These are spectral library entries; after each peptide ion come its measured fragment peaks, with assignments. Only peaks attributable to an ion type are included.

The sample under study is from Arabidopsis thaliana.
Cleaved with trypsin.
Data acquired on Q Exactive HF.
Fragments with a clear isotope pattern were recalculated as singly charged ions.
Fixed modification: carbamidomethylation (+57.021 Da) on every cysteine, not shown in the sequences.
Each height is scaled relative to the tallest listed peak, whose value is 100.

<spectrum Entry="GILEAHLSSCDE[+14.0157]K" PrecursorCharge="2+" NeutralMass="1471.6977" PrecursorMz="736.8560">
<mz_array>110.072 129.102 130.086 143.118 147.112 171.113 243.134 272.160 284.197 290.171 314.171 405.198 413.239 530.738 593.344 621.336 706.424 734.420 739.290 821.451 852.376 989.436 1060.474 1171.505 1183.542 1189.517 1302.598 1326.599 1472.705</mz_array>
<intensity_array>4 8 5 15 7 10 7 11 12 17 2 2 5 6 6 10 2 9 21 3 20 34 16 5 16 18 26 3 100</intensity_array>
<ion>"Imm-H" "y1-H2O" "y1-NH3" "a2" "y1" "b2" "int. LE" "y2-H2O" "b3" "y2" "int. LEA" "y3" "b4" "y9^2" "a6" "b6" "a7" "b7" "y6" "b8" "y7" "y8" "y9" "y10-H2O" "b11" "y10" "y11" "b12" "p"</ion>
</spectrum>
Reliability: highly likely, 90%